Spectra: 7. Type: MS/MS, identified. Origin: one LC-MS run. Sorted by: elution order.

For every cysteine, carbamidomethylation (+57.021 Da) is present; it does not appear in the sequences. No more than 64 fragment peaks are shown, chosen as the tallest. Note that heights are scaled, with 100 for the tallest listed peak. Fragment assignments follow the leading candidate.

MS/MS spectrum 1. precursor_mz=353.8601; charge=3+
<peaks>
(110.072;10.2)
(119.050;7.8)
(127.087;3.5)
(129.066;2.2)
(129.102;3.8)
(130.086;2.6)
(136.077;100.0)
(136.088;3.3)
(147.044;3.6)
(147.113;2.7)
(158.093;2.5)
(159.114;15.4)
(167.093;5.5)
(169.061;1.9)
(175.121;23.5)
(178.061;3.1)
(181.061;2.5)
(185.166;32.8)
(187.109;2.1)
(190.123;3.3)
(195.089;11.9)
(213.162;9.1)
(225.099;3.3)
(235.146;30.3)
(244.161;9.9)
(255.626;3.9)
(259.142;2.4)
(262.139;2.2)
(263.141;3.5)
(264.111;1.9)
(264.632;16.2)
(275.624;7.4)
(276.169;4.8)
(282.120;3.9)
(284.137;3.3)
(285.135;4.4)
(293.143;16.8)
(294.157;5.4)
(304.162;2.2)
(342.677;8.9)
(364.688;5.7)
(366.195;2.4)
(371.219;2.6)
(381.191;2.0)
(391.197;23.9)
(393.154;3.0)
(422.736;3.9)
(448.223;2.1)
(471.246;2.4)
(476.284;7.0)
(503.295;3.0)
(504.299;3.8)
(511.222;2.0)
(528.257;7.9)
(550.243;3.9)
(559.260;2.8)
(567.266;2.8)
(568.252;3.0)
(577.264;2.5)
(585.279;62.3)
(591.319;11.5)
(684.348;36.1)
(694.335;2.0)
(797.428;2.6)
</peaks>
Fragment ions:
| m/z | ion |
|---|---|
| 175.121 | y1 |
| 304.162 | y2 |
| 391.197 | y3 |
| 528.257 | y4 |
| 264.632 | y4++ |
| 585.279 | y5 |
| 293.143 | y5++ |
| 684.348 | y6 |
| 342.677 | y6++ |
| 797.428 | y7 |
| 263.141 | b2 |
| 158.093 | y1-NH3 |
| 255.626 | y4-H2O++ |
| 567.266 | y5-H2O |
| 568.252 | y5-NH3 |
| 284.137 | y5-H2O++ |
| 235.146 | a2 |
| 167.093 | internal-GH-CO |
| 185.166 | internal-VI-CO |
| 195.089 | internal-GH |
| 213.162 | internal-VI |
| 225.099 | internal-HS |
| 264.111 | internal-GHS-H2O |
| 282.120 | internal-GHS |
| 294.157 | internal-VGH |
| 381.191 | internal-VGHS |
| 110.072 | imm(H) |
| 136.077 | imm(Y) |
Sequence: YVIVGHSER
Probability: 99%
Modifications: none
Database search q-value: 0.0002
Precursor neutral mass: 1058.558 Da

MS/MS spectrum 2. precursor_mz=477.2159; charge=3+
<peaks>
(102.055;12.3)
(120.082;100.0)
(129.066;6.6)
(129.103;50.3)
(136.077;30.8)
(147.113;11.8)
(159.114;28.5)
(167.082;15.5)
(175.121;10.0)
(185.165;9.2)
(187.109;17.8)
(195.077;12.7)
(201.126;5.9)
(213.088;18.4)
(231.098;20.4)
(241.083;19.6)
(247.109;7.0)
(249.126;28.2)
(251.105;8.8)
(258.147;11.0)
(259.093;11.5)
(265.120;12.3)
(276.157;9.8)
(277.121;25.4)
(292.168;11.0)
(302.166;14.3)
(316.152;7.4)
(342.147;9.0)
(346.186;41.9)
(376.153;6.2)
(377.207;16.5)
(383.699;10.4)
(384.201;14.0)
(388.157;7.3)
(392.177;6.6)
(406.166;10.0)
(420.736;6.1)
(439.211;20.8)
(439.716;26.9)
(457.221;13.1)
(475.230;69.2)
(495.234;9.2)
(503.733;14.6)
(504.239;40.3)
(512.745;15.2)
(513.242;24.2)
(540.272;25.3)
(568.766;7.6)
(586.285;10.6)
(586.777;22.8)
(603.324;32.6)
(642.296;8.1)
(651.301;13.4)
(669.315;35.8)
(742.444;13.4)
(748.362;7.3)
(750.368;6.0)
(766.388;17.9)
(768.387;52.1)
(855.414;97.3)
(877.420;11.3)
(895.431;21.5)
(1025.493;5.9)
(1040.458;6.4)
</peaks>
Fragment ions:
| m/z | ion |
|---|---|
| 175.121 | y1 |
| 346.186 | y3 |
| 475.230 | y4 |
| 603.324 | y5 |
| 302.166 | y5++ |
| 766.388 | y6 |
| 383.699 | y6++ |
| 895.431 | y7 |
| 512.745 | y8++ |
| 586.285 | y9++ |
| 259.093 | b2 |
| 406.166 | b3 |
| 457.221 | y4-H2O |
| 877.420 | y7-H2O |
| 439.211 | y7-H2O++ |
| 503.733 | y8-H2O++ |
| 241.083 | b2-H2O |
| 388.157 | b3-H2O |
| 102.055 | a1 |
| 231.098 | a2 |
| 249.126 | internal-EF-CO |
| 258.147 | internal-KE |
| 277.121 | internal-EF |
| 292.168 | internal-YK |
| 120.082 | imm(F) |
| 136.077 | imm(Y) |
Sequence: EEFEEYKEGNR
Probability: 99%
Modifications: none
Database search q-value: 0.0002
Precursor neutral mass: 1428.626 Da
Likely interfering peptide: VSVEYTEK, 2+, precursor 477.75. Ions: y1 147.113, b2 187.109, y2 276.157, y3 377.207, y4 540.272, y5 669.315, y6 768.387, y7 855.414

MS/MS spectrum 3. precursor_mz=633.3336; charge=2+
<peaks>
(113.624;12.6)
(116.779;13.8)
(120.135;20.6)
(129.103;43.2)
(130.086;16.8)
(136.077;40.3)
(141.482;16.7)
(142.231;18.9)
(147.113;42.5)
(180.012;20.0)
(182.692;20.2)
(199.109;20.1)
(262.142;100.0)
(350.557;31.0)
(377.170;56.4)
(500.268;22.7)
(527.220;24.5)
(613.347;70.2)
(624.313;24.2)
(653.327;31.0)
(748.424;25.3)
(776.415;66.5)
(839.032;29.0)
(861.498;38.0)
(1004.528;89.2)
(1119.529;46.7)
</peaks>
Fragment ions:
| m/z | ion |
|---|---|
| 147.113 | y1 |
| 262.142 | y2 |
| 377.170 | y3 |
| 653.327 | y5 |
| 500.268 | b6 |
| 613.347 | b7 |
| 776.415 | b8 |
| 1004.528 | b10 |
| 1119.529 | b11 |
| 129.103 | y1-H2O |
| 130.086 | y1-NH3 |
| 136.077 | imm(Y) |
Sequence: RTGGGAIYIDDK
Probability: 90%
Modifications: none
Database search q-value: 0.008
Precursor neutral mass: 1264.653 Da

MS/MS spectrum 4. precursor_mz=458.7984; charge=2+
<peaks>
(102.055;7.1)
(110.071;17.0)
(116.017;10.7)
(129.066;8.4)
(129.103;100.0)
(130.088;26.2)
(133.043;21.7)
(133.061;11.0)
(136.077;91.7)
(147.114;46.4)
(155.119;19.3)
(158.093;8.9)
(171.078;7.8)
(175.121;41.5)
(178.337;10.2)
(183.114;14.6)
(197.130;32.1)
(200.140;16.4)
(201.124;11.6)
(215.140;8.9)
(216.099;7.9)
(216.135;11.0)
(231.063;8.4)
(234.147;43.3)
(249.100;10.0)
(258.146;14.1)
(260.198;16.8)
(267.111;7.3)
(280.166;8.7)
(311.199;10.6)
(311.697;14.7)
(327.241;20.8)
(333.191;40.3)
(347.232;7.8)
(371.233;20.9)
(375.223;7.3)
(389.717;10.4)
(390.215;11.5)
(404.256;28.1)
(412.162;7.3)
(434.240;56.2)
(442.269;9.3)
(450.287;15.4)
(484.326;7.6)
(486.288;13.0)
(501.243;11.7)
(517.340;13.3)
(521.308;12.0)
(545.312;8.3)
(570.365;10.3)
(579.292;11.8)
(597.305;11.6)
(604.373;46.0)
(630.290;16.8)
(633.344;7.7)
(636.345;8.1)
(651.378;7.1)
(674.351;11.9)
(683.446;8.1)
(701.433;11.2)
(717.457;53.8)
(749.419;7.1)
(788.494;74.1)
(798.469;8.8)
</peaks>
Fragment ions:
| m/z | ion |
|---|---|
| 147.114 | y1 |
| 234.147 | y2 |
| 347.232 | y3 |
| 404.256 | y4 |
| 517.340 | y5 |
| 604.373 | y6 |
| 717.457 | y7 |
| 788.494 | y8 |
| 200.140 | b2 |
| 570.365 | b6 |
| 683.446 | b7 |
| 129.103 | y1-H2O |
| 130.088 | y1-NH3 |
| 216.135 | y2-H2O |
| 183.114 | b2-NH3 |
| 450.287 | p-NH3++ |
| 258.146 | internal-SLG |
| 371.233 | internal-ISLG |
Sequence: KAISLGISK
Probability: 99%
Modifications: none
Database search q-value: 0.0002
Precursor neutral mass: 915.582 Da

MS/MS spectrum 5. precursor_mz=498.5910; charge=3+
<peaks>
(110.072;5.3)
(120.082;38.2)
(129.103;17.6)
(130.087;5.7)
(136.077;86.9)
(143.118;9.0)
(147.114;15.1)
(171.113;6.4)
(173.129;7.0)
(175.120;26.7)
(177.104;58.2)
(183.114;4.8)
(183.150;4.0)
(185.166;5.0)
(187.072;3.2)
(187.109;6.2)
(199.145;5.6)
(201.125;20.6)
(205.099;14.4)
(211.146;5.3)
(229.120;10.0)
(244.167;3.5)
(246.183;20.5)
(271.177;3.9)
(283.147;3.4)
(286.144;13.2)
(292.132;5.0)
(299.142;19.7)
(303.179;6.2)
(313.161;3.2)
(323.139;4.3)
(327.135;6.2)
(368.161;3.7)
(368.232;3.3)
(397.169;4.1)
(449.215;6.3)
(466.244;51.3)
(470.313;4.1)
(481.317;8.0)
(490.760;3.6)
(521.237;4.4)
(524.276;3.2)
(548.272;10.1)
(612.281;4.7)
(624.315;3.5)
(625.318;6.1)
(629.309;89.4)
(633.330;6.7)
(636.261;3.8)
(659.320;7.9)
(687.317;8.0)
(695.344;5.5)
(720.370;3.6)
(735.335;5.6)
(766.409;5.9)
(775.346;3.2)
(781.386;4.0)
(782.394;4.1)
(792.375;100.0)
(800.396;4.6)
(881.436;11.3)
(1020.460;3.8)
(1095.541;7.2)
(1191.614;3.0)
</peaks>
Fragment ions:
| m/z | ion |
|---|---|
| 147.114 | y1 |
| 246.183 | y2 |
| 524.276 | y4 |
| 766.409 | y6 |
| 881.436 | y7 |
| 490.760 | y8++ |
| 1095.541 | y9 |
| 548.272 | y9++ |
| 633.330 | y11++ |
| 229.120 | b2 |
| 286.144 | b3 |
| 129.103 | y1-H2O |
| 130.087 | y1-NH3 |
| 201.125 | a2 |
| 521.237 | internal-DNKY |
| 136.077 | imm(Y) |
Sequence: VEGLDVDNKYDVK
Probability: 99%
Modifications: none
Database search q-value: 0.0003
Precursor neutral mass: 1492.751 Da

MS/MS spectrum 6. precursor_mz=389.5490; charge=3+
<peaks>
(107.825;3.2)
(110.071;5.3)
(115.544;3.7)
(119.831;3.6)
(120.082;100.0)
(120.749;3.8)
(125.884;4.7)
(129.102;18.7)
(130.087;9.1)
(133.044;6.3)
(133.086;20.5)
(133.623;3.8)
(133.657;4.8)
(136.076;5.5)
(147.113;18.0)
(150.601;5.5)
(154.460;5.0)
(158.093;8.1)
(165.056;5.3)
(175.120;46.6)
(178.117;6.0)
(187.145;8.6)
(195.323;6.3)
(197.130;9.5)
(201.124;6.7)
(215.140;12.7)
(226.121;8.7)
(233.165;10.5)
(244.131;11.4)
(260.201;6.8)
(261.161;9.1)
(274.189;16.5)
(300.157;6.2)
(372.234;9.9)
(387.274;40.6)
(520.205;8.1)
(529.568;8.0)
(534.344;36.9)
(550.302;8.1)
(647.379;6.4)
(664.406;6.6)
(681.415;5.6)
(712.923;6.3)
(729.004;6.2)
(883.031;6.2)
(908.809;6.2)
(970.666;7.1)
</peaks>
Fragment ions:
| m/z | ion |
|---|---|
| 175.120 | y1 |
| 274.189 | y2 |
| 387.274 | y3 |
| 534.344 | y4 |
| 244.131 | b2 |
| 158.093 | y1-NH3 |
| 226.121 | b2-H2O |
| 233.165 | internal-LF-CO |
| 261.161 | internal-LF |
| 120.082 | imm(F) |
Sequence: DKM(ox)ELFLVR
Probability: 99%
Modifications: oxidation on M3
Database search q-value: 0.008
Precursor neutral mass: 1165.625 Da

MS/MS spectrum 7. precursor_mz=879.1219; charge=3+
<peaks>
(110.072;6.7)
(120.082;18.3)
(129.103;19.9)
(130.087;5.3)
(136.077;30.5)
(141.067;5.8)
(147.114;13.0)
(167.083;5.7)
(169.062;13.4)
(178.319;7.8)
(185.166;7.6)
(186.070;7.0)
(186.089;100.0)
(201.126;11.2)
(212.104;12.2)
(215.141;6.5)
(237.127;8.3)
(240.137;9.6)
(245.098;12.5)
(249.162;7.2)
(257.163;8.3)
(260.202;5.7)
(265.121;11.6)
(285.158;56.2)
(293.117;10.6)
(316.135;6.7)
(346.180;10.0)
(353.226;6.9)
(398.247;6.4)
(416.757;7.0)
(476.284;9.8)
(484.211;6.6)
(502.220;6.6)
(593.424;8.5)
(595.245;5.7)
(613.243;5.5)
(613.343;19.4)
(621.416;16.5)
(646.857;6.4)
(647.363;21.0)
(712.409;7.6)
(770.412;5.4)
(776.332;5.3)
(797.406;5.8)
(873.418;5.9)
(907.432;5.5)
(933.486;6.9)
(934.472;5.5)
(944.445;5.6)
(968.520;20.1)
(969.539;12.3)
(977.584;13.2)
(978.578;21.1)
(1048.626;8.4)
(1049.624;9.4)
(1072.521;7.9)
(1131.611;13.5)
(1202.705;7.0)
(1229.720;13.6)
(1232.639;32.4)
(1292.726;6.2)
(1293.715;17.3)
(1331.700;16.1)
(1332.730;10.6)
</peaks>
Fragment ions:
| m/z | ion |
|---|---|
| 147.114 | y1 |
| 260.202 | y2 |
| 476.284 | y4 |
| 613.343 | y5 |
| 712.409 | y6 |
| 968.520 | y9 |
| 1131.611 | y10 |
| 1232.639 | y11 |
| 1331.700 | y12 |
| 186.089 | b2 |
| 285.158 | b3 |
| 398.247 | b4 |
| 129.103 | y1-H2O |
| 130.087 | y1-NH3 |
| 169.062 | b2-NH3 |
| 1072.521 | b10-H2O |
| 257.163 | a3 |
| 110.072 | imm(H) |
| 136.077 | imm(Y) |
Sequence: ANVIYEGDDLTLVTYGAQVHDTIK
Probability: 90%
Modifications: none
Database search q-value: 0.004
Precursor neutral mass: 2634.344 Da

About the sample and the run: Digestion protease: trypsin. The instrument in this experiment was Orbitrap Fusion Lumos; ions were fragmented by HCD.